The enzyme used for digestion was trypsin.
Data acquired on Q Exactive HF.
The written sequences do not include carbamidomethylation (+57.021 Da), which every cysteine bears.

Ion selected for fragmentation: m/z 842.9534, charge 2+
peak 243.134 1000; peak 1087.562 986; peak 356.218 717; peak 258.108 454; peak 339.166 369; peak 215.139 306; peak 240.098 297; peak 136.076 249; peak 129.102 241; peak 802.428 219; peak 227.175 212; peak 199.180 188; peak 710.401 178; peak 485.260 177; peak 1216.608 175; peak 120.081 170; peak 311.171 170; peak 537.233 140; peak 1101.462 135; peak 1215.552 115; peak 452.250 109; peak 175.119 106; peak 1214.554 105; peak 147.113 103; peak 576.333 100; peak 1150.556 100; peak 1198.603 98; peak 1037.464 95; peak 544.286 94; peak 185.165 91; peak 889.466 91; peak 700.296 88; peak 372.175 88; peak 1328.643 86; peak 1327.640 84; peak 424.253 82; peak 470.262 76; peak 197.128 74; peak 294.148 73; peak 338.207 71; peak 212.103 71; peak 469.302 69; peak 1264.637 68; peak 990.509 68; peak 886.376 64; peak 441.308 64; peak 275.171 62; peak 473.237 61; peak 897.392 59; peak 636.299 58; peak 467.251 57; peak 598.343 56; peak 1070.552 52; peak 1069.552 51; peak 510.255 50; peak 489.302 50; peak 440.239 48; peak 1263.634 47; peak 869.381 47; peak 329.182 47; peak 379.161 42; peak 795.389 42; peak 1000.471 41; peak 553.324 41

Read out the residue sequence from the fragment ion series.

The neutral mass is 1683.892 Da for the 2+ precursor at m/z 842.9534.

The y ions, taken from the C-terminus, build up from water plus a proton (19.018):
y1 147.113: +128.095 = K
y2 275.171: +128.058 = Q
y4 489.302: +214.131 = a gap that could be L/I + T
y5 576.333: +87.031 = S
y7 802.428: +226.095 = a gap that could be E + P
y8 889.466: +87.038 = S
y9 990.509: +101.043 = T
y10 1087.562: +97.053 = P
y11 1216.608: +129.046 = E
Last y ion to whole peptide (MH+): 468.29 = a gap (residues unknown)

Here is the b series, read from the N-terminus and starting from a proton (1.007):
b2 243.134: +242.127 = a gap that could be E + L/I, or K + N
b3 356.218: +113.084 = L/I
b4 469.302: +113.084 = L/I
b5 598.343: +129.041 = E

That gives (242.127 Da)LLEPTS(226.095 Da)S(214.131 Da)QK; these steps do not settle the rest. Read L as L or I.

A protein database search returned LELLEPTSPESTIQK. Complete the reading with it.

The gap of 242.127 is LE, calculated 242.127.
The gap of 226.095 is PE, calculated 226.095.
The gap of 214.131 is TI, calculated 214.132.
The whole peptide comes to 1683.893 Da, against 1683.892 measured.

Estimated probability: 99%
Annotated peaks:
- y1-18, 129.102
- y1, 147.113
- int LL-28, 199.180
- a2, 215.139
- int LL, 227.175
- b2, 243.134
- y2, 275.171
- b3-18, 338.207
- b3, 356.218
- a4, 441.308
- b4, 469.302
- int ELLE, 485.260
- y4, 489.302
- y10^2+, 544.286
- y5, 576.333
- b5, 598.343
- y7, 802.428
- y8, 889.466
- y9, 990.509
- y10-18, 1069.552
- y10-18 iso1, 1070.552
- y10, 1087.562
- y11-18, 1198.603
- y11, 1216.608